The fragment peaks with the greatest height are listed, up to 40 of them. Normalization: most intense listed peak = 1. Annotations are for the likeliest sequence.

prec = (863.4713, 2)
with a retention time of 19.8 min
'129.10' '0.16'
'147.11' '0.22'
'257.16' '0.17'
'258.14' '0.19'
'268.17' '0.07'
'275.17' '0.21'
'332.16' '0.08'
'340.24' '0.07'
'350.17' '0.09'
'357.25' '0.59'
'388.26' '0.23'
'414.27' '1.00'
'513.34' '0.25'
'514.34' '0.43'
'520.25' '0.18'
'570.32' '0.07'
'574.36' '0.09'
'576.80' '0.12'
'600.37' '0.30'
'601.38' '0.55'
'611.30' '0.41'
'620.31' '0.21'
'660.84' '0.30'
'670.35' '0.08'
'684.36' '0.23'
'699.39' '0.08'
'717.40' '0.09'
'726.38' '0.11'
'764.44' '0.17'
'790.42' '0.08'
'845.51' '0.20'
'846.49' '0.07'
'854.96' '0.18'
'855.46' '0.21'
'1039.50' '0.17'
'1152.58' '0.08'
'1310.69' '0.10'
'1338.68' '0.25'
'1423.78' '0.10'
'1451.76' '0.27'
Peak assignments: y1-H2O (129.10); y1 (147.11); y2-H2O (257.16); y2-NH3 (258.14); y2 (275.17); y3 (388.26); b8++ (520.25); b4 (570.32); y5 (574.36); b9++ (576.80); b10-H2O++ (611.30); b10++ (620.31); b11-H2O++ (660.84); b5 (684.36); b12++ (726.38); b13++ (790.42); precursor-NH3++ (854.96); precursor-NH3++ iso1 (855.46); b8 (1039.50); b9 (1152.58); a11 (1310.69); b11 (1338.68); b12 (1451.76)
Proposed peptides:
#1 YRHLNPEEISVIQK, 99%
Mods: none | Molecular formula: C77H124N22O23 | Backbone bonds with an ion: 8 of 13 | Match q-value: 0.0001 | Protein match: Pyruvate oxidoreductase (Synthase) subunit beta (porB, Q6LX48) | Protein positions: 274-287 | Precursor neutral mass: 1724.928 Da | Residues the ladder does not order: Y1-L4, P6-E8

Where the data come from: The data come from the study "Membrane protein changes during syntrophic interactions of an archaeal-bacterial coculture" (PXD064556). The study's record names Nitratidesulfovibrio vulgaris str. Hildenborough and Methanococcus maripaludis S2. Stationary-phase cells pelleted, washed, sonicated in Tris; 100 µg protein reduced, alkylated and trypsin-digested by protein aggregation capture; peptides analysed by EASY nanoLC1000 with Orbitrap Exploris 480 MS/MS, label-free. The digestion used trypsin. These are HCD spectra acquired on Orbitrap Exploris 480.